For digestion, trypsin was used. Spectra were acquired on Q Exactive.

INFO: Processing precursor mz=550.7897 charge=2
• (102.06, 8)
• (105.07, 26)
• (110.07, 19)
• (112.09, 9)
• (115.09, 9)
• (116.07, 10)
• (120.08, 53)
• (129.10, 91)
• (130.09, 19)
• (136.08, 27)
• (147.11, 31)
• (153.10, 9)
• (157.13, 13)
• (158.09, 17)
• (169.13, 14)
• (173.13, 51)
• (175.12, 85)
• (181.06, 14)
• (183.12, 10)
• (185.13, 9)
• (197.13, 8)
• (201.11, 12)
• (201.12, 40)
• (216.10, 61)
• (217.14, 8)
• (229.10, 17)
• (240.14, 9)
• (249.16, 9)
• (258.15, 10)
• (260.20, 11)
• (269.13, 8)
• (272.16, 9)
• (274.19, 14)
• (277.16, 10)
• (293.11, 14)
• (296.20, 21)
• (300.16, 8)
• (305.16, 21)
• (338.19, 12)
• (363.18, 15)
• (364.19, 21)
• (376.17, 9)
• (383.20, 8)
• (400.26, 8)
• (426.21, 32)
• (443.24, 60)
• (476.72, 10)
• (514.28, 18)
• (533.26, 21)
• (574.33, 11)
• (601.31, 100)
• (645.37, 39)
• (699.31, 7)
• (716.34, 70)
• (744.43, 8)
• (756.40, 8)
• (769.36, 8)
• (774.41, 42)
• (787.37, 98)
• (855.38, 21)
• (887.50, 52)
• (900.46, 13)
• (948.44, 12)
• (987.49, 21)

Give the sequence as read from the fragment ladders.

The 2+ precursor at m/z 550.7897 corresponds to a neutral mass of 1099.565 Da.

Here is the y series, read from the C-terminus and starting from water plus a proton (19.018):
y1 175.12: +156.10 = R
y? 443.24: +268.12 = a gap that this step does not resolve
y? 514.28: +71.04 = A
y? 601.31: +87.03 = S
y? 716.34: +115.03 = D
y? 787.37: +71.03 = A
y? 900.46: +113.09 = L/I
y? 987.49: +87.03 = S
From: last y ion; to: whole peptide (MH+); difference: 113.08 = L/I

Reading, N- to C-terminus: LSLADSA{268.12}R (unresolved stretches are given as masses). L = Leu or Ile.

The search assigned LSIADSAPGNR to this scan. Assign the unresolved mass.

- PGN: calculated 268.117, observed 268.12
Its calculated mass is 1099.562 Da, and the precursor gives 1099.565.

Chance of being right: 99%
Fragment matches:
y1 +R: 175.12
y4 +PGN: 443.24
y5 +A: 514.28
y6 +S: 601.31
y7 +D: 716.34
y8 +A: 787.37
y9 +I: 900.46
y10 +S: 987.49
b2 +LS: 201.12
y1-NH3: 158.09
y4-NH3: 426.21
y7-NH3: 699.31
y8-H2O: 769.36
b2-H2O: 183.12
b3-H2O: 296.20
a2: 173.13
int. IA-CO: 157.13
int. IA: 185.13
int. PGN: 269.13
int. SIA: 272.16
int. IAD: 300.16
immonium R-NH3: 112.09